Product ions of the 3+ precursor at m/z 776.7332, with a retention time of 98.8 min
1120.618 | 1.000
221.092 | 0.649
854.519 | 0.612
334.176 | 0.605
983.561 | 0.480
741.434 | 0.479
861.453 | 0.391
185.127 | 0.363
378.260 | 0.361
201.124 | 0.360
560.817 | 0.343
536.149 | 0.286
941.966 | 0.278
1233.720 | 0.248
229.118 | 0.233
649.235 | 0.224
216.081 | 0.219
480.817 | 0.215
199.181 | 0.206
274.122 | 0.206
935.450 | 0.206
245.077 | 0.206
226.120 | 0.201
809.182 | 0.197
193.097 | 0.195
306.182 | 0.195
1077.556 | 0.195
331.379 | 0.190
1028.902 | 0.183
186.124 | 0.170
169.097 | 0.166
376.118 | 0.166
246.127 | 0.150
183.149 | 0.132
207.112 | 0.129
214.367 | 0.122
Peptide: YGIIC[Carbamidomethyl]MEDLIHEIYTVGK[Label:13C(6)15N(2)]R[Label:13C(6)15N(4)]
Match confidence: 99%
Chemical formula: C91[13C]12H164N20[15N]6O30S2; Theoretical neutral mass: 2327.1773 Da; Error: +0.2 ppm; Intensity explained: 69%; Backbone bonds with an ion: 9 of 18; Species: Homo sapiens; Measured neutral mass: 2327.178 Da; Order taken from the database: Y1-G2, I4-C5, M6-I10, Y14-V16, G17-K18
What each peak is: y1 = 185.13, a2 = 193.10, int TV = 201.12, b2 = 221.09, int DL = 229.12, int ED = 245.08, int IC[Carbamidomethyl]-CO = 246.13, int IC[Carbamidomethyl] = 274.12, a3 = 306.18, b3 = 334.18, int MED = 376.12, y3 = 378.26, int C[Carbamidomethyl]MED = 536.15, y9^2 = 560.82, y6 = 741.43, y7 = 854.52, y14^2 = 861.45, y8 = 983.56, y9 = 1120.62

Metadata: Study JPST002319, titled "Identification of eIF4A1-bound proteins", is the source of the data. Taxon: Homo sapiens. Protein digestion was performed with trypsin. Instrument = Q Exactive.